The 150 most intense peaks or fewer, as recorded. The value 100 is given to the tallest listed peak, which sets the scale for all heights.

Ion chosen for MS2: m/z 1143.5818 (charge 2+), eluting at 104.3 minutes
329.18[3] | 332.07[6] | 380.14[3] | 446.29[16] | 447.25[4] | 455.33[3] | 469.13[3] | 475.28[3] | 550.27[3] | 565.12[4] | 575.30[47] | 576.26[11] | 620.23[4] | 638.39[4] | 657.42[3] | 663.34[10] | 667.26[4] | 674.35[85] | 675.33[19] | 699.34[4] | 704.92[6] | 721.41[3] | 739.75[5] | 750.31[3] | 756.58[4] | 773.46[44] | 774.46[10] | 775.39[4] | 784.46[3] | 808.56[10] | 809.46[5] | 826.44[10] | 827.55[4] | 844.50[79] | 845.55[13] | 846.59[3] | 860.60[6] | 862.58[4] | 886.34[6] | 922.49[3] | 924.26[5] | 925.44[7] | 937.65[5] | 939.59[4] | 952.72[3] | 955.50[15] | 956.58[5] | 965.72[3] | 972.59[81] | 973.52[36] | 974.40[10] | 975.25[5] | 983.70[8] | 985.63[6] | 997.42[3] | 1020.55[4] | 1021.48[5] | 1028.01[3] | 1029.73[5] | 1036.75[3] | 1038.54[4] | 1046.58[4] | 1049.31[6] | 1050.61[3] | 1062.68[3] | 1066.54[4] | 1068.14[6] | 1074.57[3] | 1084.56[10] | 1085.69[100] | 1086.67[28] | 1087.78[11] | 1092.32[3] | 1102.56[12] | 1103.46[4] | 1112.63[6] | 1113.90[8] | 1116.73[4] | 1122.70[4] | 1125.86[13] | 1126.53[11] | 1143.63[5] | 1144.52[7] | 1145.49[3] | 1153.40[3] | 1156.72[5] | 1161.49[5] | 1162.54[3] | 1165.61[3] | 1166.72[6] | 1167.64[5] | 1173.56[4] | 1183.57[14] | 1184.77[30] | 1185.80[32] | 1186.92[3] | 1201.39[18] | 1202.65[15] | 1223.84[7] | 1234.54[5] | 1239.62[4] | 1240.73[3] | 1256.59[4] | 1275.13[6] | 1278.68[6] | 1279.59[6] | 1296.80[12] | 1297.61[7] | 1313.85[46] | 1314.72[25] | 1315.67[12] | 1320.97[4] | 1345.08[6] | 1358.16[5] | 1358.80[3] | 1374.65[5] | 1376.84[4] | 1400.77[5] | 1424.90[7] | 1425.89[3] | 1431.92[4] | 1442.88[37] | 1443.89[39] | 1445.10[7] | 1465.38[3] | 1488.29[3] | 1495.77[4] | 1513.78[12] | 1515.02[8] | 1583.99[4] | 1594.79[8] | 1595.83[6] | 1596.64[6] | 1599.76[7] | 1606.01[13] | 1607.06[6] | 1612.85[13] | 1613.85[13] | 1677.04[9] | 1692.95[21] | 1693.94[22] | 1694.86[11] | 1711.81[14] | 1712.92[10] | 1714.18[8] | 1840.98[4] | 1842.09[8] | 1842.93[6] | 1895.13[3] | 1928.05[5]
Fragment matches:
* 1085.69 = y10
* 674.35 = y6
* 972.59 = y9
* 844.50 = y8 or b7
* 575.30 = y5
* 1313.85 = y12
* 773.46 = y7
* 1443.89 = y13 iso1
* 1442.88 = y13
* 1184.77 = y11
* 1086.67 = y10 iso1
* 1314.72 = b11
* 1692.95 = y15
* 675.33 = y6 iso1
* 446.29 = y4
* 955.50 = b8-H2O
* 1711.81 = b15
* 1183.57 = b10-H2O
* 1613.85 = b14 iso1
* 1606.01 = y14
* 1612.85 = b14
* 1315.67 = b11 iso1
* 1513.78 = b13
* 1102.56 = b9
* 1296.80 = y12-NH3
* 826.44 = b7-H2O
* 1084.56 = b9-H2O
* 1712.92 = b15 iso1
* 663.34 = b6-H2O
* 774.46 = y7 iso1
* 1594.79 = b14-H2O
* 1297.61 = y12-NH3 iso1
* 1166.72 = y11-H2O
* 1607.06 = y14 iso1
* 956.58 = b8-H2O iso1
* 1928.05 = b17
* 1495.77 = b13-H2O
* 1840.98 = b16
* 447.25 = y4 iso1
* 1103.46 = b9 iso1
* 756.58 = y7-NH3
* 1173.56 = a10
* 1074.57 = a9
* 1895.13 = y17
* 475.28 = b4-H2O
Hits:
  LYDTTSYEEVIQAVVESIAR: 99%
Mods: none
Share of listed intensity explained: 59%
Protein: Uncharacterized protein (Tb07.13M20.300, Q57YB5)
Species: Trypanosoma brucei
Measured neutral mass: 2285.149 Da
Stretches of unproven order: L1-D3, Q12-A13, I18-R20

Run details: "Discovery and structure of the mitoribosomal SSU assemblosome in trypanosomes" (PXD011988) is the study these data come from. The sample is from Trypanosoma brucei brucei TREU927. Digestion of the proteins employed trypsin. MS instrument: LTQ Orbitrap Elite. Low-resolution MS/MS; allow 0.5 m/z on fragment masses.